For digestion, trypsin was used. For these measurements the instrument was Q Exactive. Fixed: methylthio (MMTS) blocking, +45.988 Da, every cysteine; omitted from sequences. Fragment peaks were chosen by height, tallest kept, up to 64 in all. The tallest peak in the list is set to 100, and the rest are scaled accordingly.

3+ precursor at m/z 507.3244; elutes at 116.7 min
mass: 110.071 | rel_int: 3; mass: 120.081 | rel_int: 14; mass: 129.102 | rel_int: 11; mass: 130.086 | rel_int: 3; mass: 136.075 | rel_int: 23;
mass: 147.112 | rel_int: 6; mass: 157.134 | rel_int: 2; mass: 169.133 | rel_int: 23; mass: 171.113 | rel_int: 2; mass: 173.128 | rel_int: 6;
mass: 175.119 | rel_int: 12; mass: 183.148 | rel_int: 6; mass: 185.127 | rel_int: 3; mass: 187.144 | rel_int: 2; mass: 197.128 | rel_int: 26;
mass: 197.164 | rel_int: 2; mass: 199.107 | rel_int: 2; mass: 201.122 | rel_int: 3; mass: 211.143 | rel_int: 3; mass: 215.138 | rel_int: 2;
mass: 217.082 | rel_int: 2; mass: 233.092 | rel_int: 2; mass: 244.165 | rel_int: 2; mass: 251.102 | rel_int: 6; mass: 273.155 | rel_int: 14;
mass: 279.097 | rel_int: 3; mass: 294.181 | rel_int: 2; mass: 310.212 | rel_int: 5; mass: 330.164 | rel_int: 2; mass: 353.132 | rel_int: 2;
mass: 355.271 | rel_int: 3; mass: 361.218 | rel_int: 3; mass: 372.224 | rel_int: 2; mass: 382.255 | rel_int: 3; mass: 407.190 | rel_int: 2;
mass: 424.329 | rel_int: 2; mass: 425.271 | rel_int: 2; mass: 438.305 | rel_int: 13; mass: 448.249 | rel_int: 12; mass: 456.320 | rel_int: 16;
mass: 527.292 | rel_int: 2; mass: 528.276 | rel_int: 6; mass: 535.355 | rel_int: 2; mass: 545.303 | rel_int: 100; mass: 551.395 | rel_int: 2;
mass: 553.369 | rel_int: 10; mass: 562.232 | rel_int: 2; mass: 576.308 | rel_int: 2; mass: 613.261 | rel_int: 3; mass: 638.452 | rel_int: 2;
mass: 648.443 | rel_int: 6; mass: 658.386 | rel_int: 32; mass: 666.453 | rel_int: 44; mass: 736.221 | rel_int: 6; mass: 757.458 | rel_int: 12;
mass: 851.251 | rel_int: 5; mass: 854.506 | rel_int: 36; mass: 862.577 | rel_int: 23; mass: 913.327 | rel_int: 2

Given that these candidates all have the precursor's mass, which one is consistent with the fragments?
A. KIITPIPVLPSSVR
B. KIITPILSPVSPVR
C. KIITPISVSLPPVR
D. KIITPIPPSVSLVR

A
Matched b and y ions per candidate: 14 for A, 6 for B, 6 for C and 8 for D.

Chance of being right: 99%
Peak assignments: {"545.303": "y5", "666.453": "b6", "854.506": "y8", "658.386": "y6", "197.128": "internal PV", "862.577": "b8", "169.133": "b3-H2O²⁺", "456.320": "b4", "273.155": "y5²⁺", "438.305": "b4-H2O", "448.249": "y4", "757.458": "y7", "175.119": "y1", "553.369": "b5", "528.276": "y5-NH3", "183.148": "internal PI-CO", "648.443": "b6-H2O", "310.212": "internal IPV", "211.143": "internal PI", "382.255": "b7²⁺", "361.218": "y3", "355.271": "b3", "527.292": "y5-H2O", "535.355": "b5-H2O", "199.107": "internal TP", "187.144": "internal IT-CO", "425.271": "internal IITP", "171.113": "internal TP-CO", "215.138": "internal IT"}